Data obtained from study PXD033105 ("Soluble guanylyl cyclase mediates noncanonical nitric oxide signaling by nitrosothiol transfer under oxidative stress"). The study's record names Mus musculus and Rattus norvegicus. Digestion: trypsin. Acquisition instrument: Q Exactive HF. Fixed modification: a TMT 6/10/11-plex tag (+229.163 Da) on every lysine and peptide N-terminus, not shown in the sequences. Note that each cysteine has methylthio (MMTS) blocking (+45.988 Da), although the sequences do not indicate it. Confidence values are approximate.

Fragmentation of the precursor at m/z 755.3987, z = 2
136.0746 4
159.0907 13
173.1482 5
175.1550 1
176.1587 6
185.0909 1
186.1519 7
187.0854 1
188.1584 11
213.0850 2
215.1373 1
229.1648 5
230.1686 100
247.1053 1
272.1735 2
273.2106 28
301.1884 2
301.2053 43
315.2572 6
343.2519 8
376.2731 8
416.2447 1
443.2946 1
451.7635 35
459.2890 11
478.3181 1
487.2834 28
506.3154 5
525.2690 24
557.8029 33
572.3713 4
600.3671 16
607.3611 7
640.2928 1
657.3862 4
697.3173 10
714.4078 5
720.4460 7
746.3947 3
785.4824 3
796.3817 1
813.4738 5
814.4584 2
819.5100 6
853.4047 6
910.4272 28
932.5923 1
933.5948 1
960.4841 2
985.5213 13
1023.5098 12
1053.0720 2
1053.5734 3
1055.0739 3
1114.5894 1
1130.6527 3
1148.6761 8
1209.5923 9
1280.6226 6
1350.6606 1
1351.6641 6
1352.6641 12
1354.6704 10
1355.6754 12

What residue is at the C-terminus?
Lysine, written K.

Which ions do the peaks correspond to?
376.2731 → y1
525.2690 → y2
640.2928 → y3
697.3173 → y4
796.3817 → y5
853.4047 → y6
910.4272 → y7
1023.5098 → y8
1209.5923 → y9
301.2053 → b1
487.2834 → b2
600.3671 → b3
657.3862 → b4
714.4078 → b5
813.4738 → b6
985.5213 → b8
273.2106 → a1
459.2890 → a2
572.3713 → a3
785.4824 → a6
746.3947 → p-18^2+
159.0907 → imm W
230.1686 → whole tag

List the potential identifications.
1. AWIGGVGDCK, 99%